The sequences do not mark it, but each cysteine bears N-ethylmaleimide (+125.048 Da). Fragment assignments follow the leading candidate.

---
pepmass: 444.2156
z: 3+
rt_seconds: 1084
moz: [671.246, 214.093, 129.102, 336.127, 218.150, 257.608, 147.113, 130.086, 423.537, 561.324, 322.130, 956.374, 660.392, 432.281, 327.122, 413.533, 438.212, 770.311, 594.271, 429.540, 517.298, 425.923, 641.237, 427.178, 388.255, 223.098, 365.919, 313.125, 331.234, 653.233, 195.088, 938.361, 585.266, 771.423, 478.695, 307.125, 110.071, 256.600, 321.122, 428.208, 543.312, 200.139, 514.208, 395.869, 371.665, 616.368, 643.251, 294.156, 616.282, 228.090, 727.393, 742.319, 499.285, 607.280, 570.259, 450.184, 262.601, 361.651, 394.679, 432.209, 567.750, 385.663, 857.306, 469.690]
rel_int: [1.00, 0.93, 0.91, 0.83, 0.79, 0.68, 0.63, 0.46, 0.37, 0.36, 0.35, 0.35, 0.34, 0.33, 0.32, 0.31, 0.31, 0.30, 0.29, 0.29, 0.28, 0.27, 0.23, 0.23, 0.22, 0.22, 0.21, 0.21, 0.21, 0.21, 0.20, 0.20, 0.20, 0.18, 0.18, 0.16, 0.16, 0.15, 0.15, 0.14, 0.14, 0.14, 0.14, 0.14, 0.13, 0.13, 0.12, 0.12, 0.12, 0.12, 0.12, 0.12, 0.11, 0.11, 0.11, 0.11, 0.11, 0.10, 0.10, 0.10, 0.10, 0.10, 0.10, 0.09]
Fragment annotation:
ion	m/z
y1 +K	147.113
y2 +A	218.150
y3 +L	331.234
y4 +T	432.281
y5 +E	561.324
y6 +V	660.392
y11 2+	616.282
b3 +VGH	294.156
b6 +HSE[Cation:Al]	671.246
b6 2+	336.127
b7 +V	770.311
b7 2+	385.663
b8 2+ +E	450.184
y1-NH3	130.086
y2-H2O	200.139
y5-H2O	543.312
y11-H2O 2+	607.280
b6-H2O	653.233
b6-H2O 2+	327.122
a2	129.102
a6	643.251
a7	742.319
prec-H2O 3+	438.212
int GH	195.088
immonium H	110.071
Top hit: VGHHSEVETLAK + an aluminium ion in place of three protons (+23.958 Da) (site open) (0.90)

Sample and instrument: Organisms in this study: Yarrowia lipolytica and Rhodotorula toruloides. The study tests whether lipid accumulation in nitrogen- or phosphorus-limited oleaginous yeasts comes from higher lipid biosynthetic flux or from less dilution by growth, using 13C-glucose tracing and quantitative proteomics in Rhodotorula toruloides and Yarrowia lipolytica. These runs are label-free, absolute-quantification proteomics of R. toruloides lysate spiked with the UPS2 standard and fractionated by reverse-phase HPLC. Recorded for this sample: strain: IFO0880; material: cells; method: label-free data-dependent acquisition, Orbitrap Fusion Lumos. Digestion protease: trypsin. Peptides were fragmented with HCD.